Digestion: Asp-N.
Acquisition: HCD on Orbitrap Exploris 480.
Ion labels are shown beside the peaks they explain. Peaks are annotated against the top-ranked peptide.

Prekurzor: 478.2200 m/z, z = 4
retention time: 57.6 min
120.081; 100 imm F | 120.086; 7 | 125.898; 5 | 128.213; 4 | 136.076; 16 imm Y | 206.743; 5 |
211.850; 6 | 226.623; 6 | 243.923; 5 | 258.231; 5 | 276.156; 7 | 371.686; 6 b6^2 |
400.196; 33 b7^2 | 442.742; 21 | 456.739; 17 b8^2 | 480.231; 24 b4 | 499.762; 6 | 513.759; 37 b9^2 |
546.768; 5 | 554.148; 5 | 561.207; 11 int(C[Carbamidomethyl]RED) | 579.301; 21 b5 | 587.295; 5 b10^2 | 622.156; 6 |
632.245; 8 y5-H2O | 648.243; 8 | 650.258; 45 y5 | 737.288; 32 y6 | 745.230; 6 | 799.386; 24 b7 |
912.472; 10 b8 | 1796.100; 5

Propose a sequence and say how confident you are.
#1 DARHVYGLNFSC[Carbamidomethyl]REDA	99%

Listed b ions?
b4, b5, b6, b7, b8, b9 and b10.

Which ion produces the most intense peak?
At m/z 120.081: imm F, corresponding to the immonium ion of phenylalanine.